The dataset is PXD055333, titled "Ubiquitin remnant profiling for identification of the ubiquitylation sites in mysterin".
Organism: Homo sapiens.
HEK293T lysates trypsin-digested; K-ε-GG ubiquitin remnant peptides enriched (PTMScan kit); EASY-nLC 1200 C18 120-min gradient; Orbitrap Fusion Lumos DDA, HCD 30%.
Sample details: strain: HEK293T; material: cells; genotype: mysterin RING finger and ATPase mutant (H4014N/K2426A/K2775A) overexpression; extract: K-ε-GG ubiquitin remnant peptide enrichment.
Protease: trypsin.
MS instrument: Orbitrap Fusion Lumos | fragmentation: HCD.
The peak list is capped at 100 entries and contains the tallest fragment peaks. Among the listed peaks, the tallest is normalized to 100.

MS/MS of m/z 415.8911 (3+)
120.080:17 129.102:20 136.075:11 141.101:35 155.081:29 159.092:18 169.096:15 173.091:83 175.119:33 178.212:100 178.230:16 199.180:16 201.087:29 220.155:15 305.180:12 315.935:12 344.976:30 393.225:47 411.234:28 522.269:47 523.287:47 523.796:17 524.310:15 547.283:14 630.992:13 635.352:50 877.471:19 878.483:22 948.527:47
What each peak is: 175.12 = y1 | 393.23 = y3 | 522.27 = y4 | 635.35 = y5 | 948.53 = y7 | 523.29 = y8++ | 201.09 = b2 | 173.09 = a2 | 141.10 = int. PA-CO | 169.10 = int. PA | 411.23 = int. PAK[GG] | 120.08 = immonium F
Suggested sequence: AEPAK[GG]IEAFR
Probability: 99%
Modified residues: a diglycine remnant of ubiquitin on K5 | Molecular formula: C55H88N16O17 | Theoretical neutral mass: 1244.6513 Da | Mass error: +0.1 ppm | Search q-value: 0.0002 | Source protein: Phosphoglycerate kinase 1 (PGK1, P00558) | Protein positions: 142-151 | Protein's organism: Homo sapiens | Observed mass: 1244.651 Da | Residues whose order the peaks leave open: A1-E2, A4-K5, A8-F9